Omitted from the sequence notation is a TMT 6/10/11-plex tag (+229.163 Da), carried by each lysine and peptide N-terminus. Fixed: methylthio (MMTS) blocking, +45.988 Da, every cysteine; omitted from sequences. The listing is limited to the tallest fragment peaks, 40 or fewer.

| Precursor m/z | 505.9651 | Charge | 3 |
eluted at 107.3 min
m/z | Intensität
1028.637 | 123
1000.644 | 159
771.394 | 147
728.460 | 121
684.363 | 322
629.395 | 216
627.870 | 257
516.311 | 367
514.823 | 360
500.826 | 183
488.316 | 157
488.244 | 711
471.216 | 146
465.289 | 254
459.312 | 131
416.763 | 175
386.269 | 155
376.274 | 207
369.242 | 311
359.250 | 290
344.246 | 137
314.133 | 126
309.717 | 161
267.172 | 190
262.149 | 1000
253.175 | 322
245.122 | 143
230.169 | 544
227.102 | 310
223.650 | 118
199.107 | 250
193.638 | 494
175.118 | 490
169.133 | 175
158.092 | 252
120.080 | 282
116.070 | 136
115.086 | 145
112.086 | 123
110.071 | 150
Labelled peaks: 262.149 (y2) | 488.244 (y4) | 230.169 (cleaved tag) | 193.638 (b1^2) | 175.118 (y1) | 516.311 (b2-NH3) | 514.823 (b7^2) | 684.363 (y6) | 227.102 (int(PE)) | 120.080 (immonium F) | 627.870 (b9^2) | 465.289 (b6^2) | 158.092 (y1-NH3) | 199.107 (int(PE-CO)) | 629.395 (b3-NH3) | 267.172 (b2^2) | 416.763 (b5^2) | 1000.644 (a7) | 386.269 (b1) | 771.394 (y7) | 471.216 (y4-NH3) | 245.122 (y2-NH3) | 314.133 (int(PES)) | 1028.637 (b7) | 112.086 (immonium R-NH3) | 728.460 (b4-NH3)
Peptide candidates:
1. RFIVSPVPESR (confidence 0.99)
PTMs: only the fixed ones; Elemental formula: C66[13C]4H115N18[15N]O18; Theoretical neutral mass: 1514.8772 Da; Explained intensity: 75%; Bond coverage: 8 of 10; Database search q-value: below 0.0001; Observed mass: 1514.873 Da; Order not fixed by the main ion series: I3-V4, P8-E9

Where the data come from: The study's record names Mus musculus and Rattus norvegicus. Proteolysis: trypsin. MS used: Q Exactive HF.